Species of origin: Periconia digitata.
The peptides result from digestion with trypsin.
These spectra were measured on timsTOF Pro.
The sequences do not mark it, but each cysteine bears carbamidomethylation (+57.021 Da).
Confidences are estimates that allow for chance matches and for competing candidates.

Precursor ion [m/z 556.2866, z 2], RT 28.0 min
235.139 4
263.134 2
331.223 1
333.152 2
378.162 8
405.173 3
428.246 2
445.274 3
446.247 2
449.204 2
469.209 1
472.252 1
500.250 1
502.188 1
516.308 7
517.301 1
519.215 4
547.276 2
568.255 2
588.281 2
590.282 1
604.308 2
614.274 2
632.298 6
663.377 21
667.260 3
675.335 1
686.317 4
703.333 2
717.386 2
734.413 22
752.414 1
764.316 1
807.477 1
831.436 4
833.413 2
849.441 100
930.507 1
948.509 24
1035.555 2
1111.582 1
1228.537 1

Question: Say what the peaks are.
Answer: 445.274 y4+; 516.308 y5+; 663.377 y6+; 734.413 y7+; 849.441 y8+; 948.509 y9+; 263.134 b2+; 378.162 b3+; 449.204 b4+; 428.246 y4-NH3+; 717.386 y7-NH3+; 831.436 y8-H2O+; 930.507 y9-H2O+; 764.316 b7-NH3+; 235.139 a2+; 547.276 parent-H2O++; 333.152 internal-FAN; 405.173 internal-DAFA

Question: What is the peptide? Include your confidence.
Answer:
1) YVDAFANLAK (prob. 0.99)

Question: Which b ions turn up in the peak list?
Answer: b2, b3 and b4.

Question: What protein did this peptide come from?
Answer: Band 7 domain-containing protein (PDIGIT_LOCUS1029, A0A9W4XDM8), residues 327 to 336.

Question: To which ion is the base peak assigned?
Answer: The ion y8+ accounts for m/z 849.441: the last 8 residues (DAFANLAK), charge 1+.